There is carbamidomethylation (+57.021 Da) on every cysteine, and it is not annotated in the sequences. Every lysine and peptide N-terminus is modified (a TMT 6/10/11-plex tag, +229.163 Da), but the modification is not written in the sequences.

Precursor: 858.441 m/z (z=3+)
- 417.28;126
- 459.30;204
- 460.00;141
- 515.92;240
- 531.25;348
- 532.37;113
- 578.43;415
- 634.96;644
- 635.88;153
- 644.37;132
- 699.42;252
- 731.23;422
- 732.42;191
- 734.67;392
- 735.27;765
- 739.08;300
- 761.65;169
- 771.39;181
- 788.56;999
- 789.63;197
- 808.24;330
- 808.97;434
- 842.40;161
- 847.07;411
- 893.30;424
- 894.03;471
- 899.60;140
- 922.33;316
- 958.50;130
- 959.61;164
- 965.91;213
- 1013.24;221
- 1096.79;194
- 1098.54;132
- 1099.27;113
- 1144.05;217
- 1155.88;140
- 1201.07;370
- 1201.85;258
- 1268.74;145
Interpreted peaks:
mz,ion
417.28,y3
531.25,y4
532.37,y4 iso1
644.37,y5
699.42,b10++
731.23,y6
732.42,y6 iso1
735.27,b11++
771.39,y7-NH3
788.56,y7
789.63,y7 iso1
808.24,b12++
842.40,y8-NH3
893.30,b14++
922.33,b15++
958.50,y9
965.91,b16++
1098.54,b7
1144.05,b19++
1268.74,b9
Peptide matches:
  QFAYCAQGIEAFVAGSLNELR (very high, 99%)
Modified residues: only the fixed ones; Calculated mass: 2572.2947 Da; Share of listed intensity explained: 51%; Bonds covered: 11 of 20; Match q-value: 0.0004; From protein: acetyl-CoA carboxytransferase (PAPYR_5624, A0ABQ8UHD7); Position in protein: 551-571; Measured neutral mass: 2572.301 Da; Order taken from the database: Q1-Q7, G8-I9, V13-A14, L20-R21

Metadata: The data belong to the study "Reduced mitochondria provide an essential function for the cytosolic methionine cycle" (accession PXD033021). The sample was taken from Paratrimastix pyriformis. Conditions of this sample: material: cells; tmt channels: differential centrifugation subcellular fractions (LOPIT). Digest: trypsin. Fragmentation was carried out by CID, with Orbitrap Fusion as the instrument. Fragment m/z values are accurate only to about 0.5.